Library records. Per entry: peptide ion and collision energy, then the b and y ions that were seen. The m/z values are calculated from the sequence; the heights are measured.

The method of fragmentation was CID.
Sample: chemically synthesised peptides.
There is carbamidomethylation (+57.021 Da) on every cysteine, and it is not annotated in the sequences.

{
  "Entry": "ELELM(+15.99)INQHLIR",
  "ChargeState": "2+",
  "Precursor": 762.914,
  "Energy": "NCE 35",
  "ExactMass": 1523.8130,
  "mz": [243.134, 288.203, 372.177, 401.287, 447.269, 485.261, 520.787, 538.346, 577.329, 619.316, 632.296, 641.850, 666.405, 698.392, 745.380, 780.448, 859.423, 893.532, 987.482, 1040.567, 1124.541, 1153.651, 1237.625, 1282.694, 1350.709, 1395.778],
  "ab": [4, 13, 8, 21, 21, 8, 7, 35, 41, 4, 26, 35, 26, 23, 100, 52, 3, 50, 8, 33, 10, 13, 14, 7, 21, 1],
  "label": ["b2", "y2", "b3", "y3", "y7(2+)", "b4", "y8(2+)", "y4", "y9(2+)", "b10(2+)", "b5", "y10(2+)", "y5", "y11(2+)", "b6", "y6", "b7", "y7", "b8", "y8", "b9", "y9", "b10", "y10", "b11", "y11"]
}

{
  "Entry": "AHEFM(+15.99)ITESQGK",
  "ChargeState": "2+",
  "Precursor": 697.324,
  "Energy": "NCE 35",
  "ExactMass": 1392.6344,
  "mz": [204.134, 209.103, 325.161, 332.193, 338.146, 373.171, 419.225, 455.221, 485.214, 488.216, 528.755, 531.732, 548.267, 593.276, 624.272, 632.250, 649.315, 661.806, 745.334, 762.399, 846.381, 909.435, 975.424, 1056.503, 1062.456, 1185.546, 1190.515, 1247.536, 1322.604],
  "ab": [3, 25, 1, 3, 38, 1, 25, 1, 10, 1, 1, 1, 12, 1, 2, 17, 33, 44, 25, 24, 13, 21, 23, 65, 6, 100, 9, 5, 1],
  "label": ["y2", "b2", "y6(2+)", "y3", "b3", "b6(2+)", "y4", "y8(2+)", "b4", "b8(2+)", "y9(2+)", "b9(2+)", "y5", "y10(2+)", "b11(2+)", "b5", "y6", "y11(2+)", "b6", "y7", "b7", "y8", "b8", "y9", "b9", "y10", "b10", "b11", "y11"]
}

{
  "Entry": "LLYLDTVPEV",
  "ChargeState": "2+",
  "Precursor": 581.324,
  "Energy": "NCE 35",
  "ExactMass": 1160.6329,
  "mz": [227.175, 247.129, 344.182, 390.239, 443.250, 503.323, 544.298, 618.350, 659.325, 719.397, 772.409, 818.466, 915.519, 935.472, 1044.561],
  "ab": [17, 1, 100, 3, 15, 24, 11, 8, 17, 10, 1, 88, 4, 4, 10],
  "label": ["b2", "y2", "y3", "b3", "y4", "b4", "y5", "b5", "y6", "b6", "y7", "b7", "b8", "y8", "b9"]
}

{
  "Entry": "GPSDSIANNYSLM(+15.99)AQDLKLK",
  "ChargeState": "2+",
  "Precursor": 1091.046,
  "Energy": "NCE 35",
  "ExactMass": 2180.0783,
  "mz": [357.140, 388.292, 444.173, 501.376, 557.257, 581.829, 616.403, 628.294, 663.360, 720.382, 742.337, 744.461, 777.403, 812.922, 815.499, 856.380, 869.464, 912.980, 961.452, 962.534, 970.493, 1014.009, 1017.994, 1019.443, 1062.536, 1075.618, 1106.475, 1162.650, 1219.559, 1325.713, 1366.594, 1437.631, 1439.756, 1553.799, 1565.690, 1624.836, 1680.717, 1737.920, 1793.801, 1824.952, 1921.896],
  "ab": [13, 11, 4, 55, 13, 2, 28, 12, 5, 7, 12, 22, 7, 24, 50, 12, 20, 100, 5, 64, 27, 21, 32, 22, 20, 31, 3, 92, 18, 58, 8, 10, 40, 62, 13, 76, 51, 4, 9, 2, 6],
  "label": ["b4", "y3", "b5", "y4", "b6", "y10(2+)", "y5", "b7", "y11(2+)", "y12(2+)", "b8", "y6", "y13(2+)", "y14(2+)", "y7", "b9", "y15(2+)", "y16(2+)", "b18(2+)", "y8", "y17(2+)", "y18(2+)", "b19(2+)", "b10", "y19(2+)", "y9", "b11", "y10", "b12", "y11", "b13", "b14", "y12", "y13", "b15", "y14", "b16", "y15", "b17", "y16", "b18"]
}

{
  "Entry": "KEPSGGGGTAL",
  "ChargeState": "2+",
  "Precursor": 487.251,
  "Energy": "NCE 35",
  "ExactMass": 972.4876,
  "mz": [132.102, 203.139, 258.145, 304.187, 307.151, 335.661, 355.198, 361.208, 386.185, 418.230, 421.704, 442.230, 475.251, 499.251, 532.273, 556.273, 613.294, 619.305, 670.315, 716.357, 771.363, 842.400, 845.400],
  "ab": [1, 20, 13, 2, 1, 1, 4, 2, 7, 2, 100, 15, 5, 4, 10, 6, 4, 4, 7, 98, 45, 81, 2],
  "label": ["y1", "y2", "b2", "y3", "b7(2+)", "b8(2+)", "b3", "y4", "b9(2+)", "y5", "b10(2+)", "b4", "y6", "b5", "y7", "b6", "b7", "y8", "b8", "y9", "b9", "b10", "y10"]
}

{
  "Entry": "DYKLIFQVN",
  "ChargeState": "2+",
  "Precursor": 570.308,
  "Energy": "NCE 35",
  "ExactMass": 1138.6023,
  "mz": [232.129, 260.642, 279.098, 317.184, 360.188, 407.193, 431.263, 454.747, 504.282, 507.256, 520.277, 620.340, 633.361, 733.424, 780.429, 861.519, 908.488, 1007.556, 1024.583],
  "ab": [12, 1, 3, 1, 14, 7, 1, 7, 32, 86, 9, 9, 100, 12, 20, 7, 28, 42, 1],
  "label": ["y2", "b4(2+)", "b2", "b5(2+)", "y3", "b3", "y7(2+)", "b7(2+)", "b8(2+)", "y4", "b4", "y5", "b5", "y6", "b6", "y7", "b7", "b8", "y8"]
}

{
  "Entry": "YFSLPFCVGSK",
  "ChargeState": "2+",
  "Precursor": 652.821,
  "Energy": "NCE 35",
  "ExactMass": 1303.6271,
  "mz": [234.145, 291.166, 311.139, 349.171, 390.235, 398.171, 454.239, 497.755, 511.255, 550.265, 571.289, 608.308, 697.334, 755.376, 794.387, 907.471, 915.407, 994.503, 1014.475, 1071.497, 1141.571, 1158.529],
  "ab": [1, 2, 17, 1, 1, 16, 1, 1, 9, 1, 2, 1, 2, 1, 100, 10, 1, 55, 1, 1, 1, 1],
  "label": ["y2", "y3", "b2", "y6(2+)", "y4", "b3", "y8(2+)", "y9(2+)", "b4", "y5", "y10(2+)", "b5", "y6", "b6", "y7", "y8", "b7", "y9", "b8", "b9", "y10", "b10"]
}

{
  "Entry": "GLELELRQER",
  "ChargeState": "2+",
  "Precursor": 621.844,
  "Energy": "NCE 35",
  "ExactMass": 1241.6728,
  "mz": [175.119, 300.155, 304.162, 351.206, 406.237, 413.239, 415.728, 432.220, 470.267, 472.270, 534.788, 542.282, 588.321, 593.333, 655.366, 701.405, 811.467, 830.448, 939.526, 943.532, 1068.568, 1072.575],
  "ab": [7, 17, 5, 57, 2, 5, 8, 24, 4, 95, 5, 10, 11, 29, 4, 12, 19, 4, 11, 2, 100, 3],
  "label": ["y1", "b3", "y2", "y5(2+)", "b7(2+)", "b4", "y6(2+)", "y3", "b8(2+)", "y7(2+)", "b9(2+)", "b5", "y4", "y9(2+)", "b6", "y5", "b7", "y6", "b8", "y7", "b9", "y8"]
}

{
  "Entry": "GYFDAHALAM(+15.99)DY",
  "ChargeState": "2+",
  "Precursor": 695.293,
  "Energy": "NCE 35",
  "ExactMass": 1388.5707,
  "mz": [221.092, 297.108, 346.145, 368.160, 438.206, 444.144, 454.203, 473.725, 483.187, 511.716, 515.181, 547.242, 554.225, 585.250, 604.756, 628.265, 666.782, 699.302, 762.321, 836.361, 875.405, 907.398, 946.442, 1022.425, 1093.477, 1169.493, 1208.504],
  "ab": [3, 29, 1, 4, 1, 37, 1, 2, 2, 1, 54, 19, 5, 25, 100, 6, 31, 1, 10, 7, 96, 8, 68, 13, 59, 9, 14],
  "label": ["b2", "y2", "b6(2+)", "b3", "b8(2+)", "y3", "y8(2+)", "b9(2+)", "b4", "y9(2+)", "y4", "b10(2+)", "b5", "y10(2+)", "b11(2+)", "y5", "y11(2+)", "y6", "b7", "y7", "b8", "y8", "b9", "y9", "b10", "y10", "b11"]
}